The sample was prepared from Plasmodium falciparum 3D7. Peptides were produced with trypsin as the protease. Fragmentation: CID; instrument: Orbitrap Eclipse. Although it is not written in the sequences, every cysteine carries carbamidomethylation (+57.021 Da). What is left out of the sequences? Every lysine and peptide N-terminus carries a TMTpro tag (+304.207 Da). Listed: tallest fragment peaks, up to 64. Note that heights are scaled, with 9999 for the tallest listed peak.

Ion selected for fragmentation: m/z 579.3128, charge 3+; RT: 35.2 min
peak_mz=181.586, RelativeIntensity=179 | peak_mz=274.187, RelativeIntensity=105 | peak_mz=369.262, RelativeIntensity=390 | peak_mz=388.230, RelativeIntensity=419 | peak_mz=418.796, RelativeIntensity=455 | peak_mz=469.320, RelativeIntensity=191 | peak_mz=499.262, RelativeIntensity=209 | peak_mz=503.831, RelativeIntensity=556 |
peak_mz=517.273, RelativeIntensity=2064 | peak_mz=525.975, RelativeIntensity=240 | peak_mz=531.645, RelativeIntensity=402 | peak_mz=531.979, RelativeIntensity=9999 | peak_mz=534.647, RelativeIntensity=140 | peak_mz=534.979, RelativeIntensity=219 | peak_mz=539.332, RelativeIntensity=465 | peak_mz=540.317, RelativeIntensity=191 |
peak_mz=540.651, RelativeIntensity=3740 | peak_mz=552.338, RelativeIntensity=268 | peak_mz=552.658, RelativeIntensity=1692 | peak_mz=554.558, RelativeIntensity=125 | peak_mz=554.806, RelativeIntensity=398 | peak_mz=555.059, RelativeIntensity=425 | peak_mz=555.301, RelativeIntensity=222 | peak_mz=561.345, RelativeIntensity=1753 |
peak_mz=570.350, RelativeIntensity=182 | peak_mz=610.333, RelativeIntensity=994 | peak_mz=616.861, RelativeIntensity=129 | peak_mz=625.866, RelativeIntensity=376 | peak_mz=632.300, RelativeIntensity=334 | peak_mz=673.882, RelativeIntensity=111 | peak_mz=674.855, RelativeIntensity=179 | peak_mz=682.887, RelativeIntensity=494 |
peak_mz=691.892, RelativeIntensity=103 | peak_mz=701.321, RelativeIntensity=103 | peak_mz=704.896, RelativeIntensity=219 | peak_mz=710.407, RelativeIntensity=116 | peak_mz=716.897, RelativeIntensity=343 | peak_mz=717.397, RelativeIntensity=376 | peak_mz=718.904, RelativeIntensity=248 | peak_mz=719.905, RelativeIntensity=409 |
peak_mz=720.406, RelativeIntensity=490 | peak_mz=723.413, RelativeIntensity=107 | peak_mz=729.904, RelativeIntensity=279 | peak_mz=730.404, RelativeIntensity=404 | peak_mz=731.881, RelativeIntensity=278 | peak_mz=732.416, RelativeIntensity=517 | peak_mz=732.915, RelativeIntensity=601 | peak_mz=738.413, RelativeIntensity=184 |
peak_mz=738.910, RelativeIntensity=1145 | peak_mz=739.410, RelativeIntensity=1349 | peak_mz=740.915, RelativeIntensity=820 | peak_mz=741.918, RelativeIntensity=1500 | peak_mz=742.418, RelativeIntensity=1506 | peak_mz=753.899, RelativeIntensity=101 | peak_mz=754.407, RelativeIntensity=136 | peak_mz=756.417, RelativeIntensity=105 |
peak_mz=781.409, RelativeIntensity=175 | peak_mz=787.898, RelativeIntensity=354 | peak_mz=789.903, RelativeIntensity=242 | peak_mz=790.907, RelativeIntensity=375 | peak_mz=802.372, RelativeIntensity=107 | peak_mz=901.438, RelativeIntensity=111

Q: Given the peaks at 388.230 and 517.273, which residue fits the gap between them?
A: Observed difference: 129.043. Matching residue: glutamate (E). Residue mass: 129.043.

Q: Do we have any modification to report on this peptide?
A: The answer is yes: phosphorylation on S4.

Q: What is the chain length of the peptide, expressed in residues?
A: A total of 9 residues.

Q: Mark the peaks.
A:
ion	m/z
y2 +VR	274.187
y3 +N	388.230
y4 +E	517.273
y5 +D	632.300
b1^2+ +K	369.262
b2^2+ +V	418.796
b3^2+ +T	469.320
b5^2+ +S(ph)D	610.333
b6^2+ +E	674.855
b7^2+ +N	731.881
b8^2+ +V	781.409
y4-H2O	499.262
y6-H3PO4	701.321
y7-H3PO4	802.372
y8-H3PO4	901.438
b4-H3PO4^2+	503.831
b5-H3PO4^2+	561.345
b6-H3PO4^2+	625.866
b7-H3PO4^2+	682.887
b8-H3PO4^2+	732.416
b8-H3PO4^2+ 13C	732.915

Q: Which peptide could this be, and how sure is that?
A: KVTS(ph)DENVR - 95%

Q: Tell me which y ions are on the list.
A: y2, y3, y4 and y5.

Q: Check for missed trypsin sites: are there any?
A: 1 left uncut: after K1.